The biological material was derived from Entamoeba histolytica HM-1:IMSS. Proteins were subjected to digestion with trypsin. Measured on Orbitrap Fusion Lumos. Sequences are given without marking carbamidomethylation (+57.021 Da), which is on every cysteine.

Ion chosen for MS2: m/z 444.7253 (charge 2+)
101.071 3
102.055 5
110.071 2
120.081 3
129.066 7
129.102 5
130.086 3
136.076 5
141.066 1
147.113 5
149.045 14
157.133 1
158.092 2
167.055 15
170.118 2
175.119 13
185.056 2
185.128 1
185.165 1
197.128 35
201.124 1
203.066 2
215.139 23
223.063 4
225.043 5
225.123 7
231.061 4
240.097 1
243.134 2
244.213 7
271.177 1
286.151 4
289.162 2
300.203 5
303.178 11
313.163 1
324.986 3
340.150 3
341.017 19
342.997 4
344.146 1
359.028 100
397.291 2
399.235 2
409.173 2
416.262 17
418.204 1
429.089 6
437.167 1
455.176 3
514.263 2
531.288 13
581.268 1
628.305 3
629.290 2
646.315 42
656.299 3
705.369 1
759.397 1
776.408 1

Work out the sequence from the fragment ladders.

The precursor m/z of 444.7253 at charge 2+ translates to a neutral mass of 887.436 Da.

The y ions, taken from the C-terminus, build up from water plus a proton (19.018):
y1 175.119: +156.101 = R
y2 303.178: +128.059 = Q
y3 416.262: +113.084 = L/I
y4 531.288: +115.026 = D
y5 646.315: +115.027 = D
y6 759.397: +113.082 = L/I
Delta mass, final y ion to intact peptide (MH+): 129.05 = E

For the matched peptide, EIDDLQR, the calculated mass is 887.435 Da. The masses do not tell L from I, so that choice is not read from the ladders.

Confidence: secure
Annotated peaks: 175.119: y(1) +R; 303.178: y(2) +Q; 416.262: y(3) +L; 531.288: y(4) +D; 646.315: y(5) +D; 759.397: y(6) +I; 243.134: b(2) +EI; 158.092: y(1)-NH3; 286.151: y(2)-NH3; 399.235: y(3)-NH3; 514.263: y(4)-NH3; 628.305: y(5)-H2O; 629.290: y(5)-NH3; 225.123: b(2)-H2O; 340.150: b(3)-H2O; 455.176: b(4)-H2O; 102.055: a(1); 215.139: a(2); 344.146: internal IDD; 101.071: Imm-Q